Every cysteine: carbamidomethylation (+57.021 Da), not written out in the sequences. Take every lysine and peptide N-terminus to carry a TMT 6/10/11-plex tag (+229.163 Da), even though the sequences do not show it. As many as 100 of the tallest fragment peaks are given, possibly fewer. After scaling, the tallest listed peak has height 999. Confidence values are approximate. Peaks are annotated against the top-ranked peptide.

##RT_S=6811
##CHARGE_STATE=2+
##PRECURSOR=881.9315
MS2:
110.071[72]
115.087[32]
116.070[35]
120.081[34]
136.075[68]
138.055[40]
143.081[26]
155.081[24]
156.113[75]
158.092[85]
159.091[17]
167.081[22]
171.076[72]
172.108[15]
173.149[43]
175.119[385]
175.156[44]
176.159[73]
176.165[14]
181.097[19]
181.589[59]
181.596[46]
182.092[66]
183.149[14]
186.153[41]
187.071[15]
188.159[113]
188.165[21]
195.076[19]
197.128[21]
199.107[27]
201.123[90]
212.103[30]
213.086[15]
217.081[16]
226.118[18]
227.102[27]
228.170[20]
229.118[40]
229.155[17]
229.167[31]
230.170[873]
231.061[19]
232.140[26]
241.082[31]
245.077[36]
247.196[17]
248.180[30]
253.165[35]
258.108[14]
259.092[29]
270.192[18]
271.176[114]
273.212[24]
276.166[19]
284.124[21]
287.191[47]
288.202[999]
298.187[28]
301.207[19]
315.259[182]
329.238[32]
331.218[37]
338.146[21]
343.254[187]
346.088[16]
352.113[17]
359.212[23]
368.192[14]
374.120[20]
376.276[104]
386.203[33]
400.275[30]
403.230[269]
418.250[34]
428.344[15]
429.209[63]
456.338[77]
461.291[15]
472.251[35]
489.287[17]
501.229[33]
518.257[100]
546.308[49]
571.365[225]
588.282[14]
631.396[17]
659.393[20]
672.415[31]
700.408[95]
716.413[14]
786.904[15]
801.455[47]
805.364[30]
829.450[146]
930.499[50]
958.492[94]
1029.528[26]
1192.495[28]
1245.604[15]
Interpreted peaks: y2+ at 288.202; intact tag at 230.170; y1+ at 175.119; y3+ at 403.230; b3+ at 571.365; b1+ at 343.254; a1+ at 315.259; b5+ at 829.450; y2-NH3+ at 271.176; y4+ at 518.257; b4+ at 700.408; b6+ at 958.492; int(LD-CO) at 201.123; y1-NH3+ at 158.092; b2+ at 456.338; a6+ at 930.499; a5+ at 801.455; int(LD) at 229.118; int(DE) at 245.077; y3-NH3+ at 386.203; y4-NH3+ at 501.229; a4+ at 672.415; int(EE-H2O) at 241.082; y7+ at 805.364; int(EE) at 259.092; y10+ at 1192.495; b7+ at 1029.528; int(DEE) at 374.120; int(DN[+0.9840]) at 231.061; y2-H2O+ at 270.192; int(TD) at 217.081; int(DN[+0.9840]D) at 346.088; b9+ at 1245.604; a2+ at 428.344
Proposed sequence: LLDEEEATDN[+0.9840]DLR
Confidence in the match: firm, 99%
Alternatives: none in contention
Modified residues: deamidation on N10; Precursor error: +0.7 ppm; Share of listed intensity explained: 67%; Bonds covered: 11 of 12; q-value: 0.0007; Measured neutral mass: 1761.848 Da; Residues the ladder does not order: T8-D9

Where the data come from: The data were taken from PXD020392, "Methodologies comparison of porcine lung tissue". The biological material was derived from Sus scrofa domesticus. Lung proteins extracted by boiling in SDS/NP-40 lysis buffer, BCA and in-gel quantitation, TMT 11-plex labelling, peptide fractionation, Orbitrap LC-MS with MS2, SPS-MS3 or RTS-MS3 acquisition. Sample details: material: lung tissue; tmt mix: control and hydrogen sulfide inhalation lung samples; fraction: fraction 4. Enzyme: trypsin. Mass spectrometer Orbitrap Fusion Lumos, fragmentation HCD.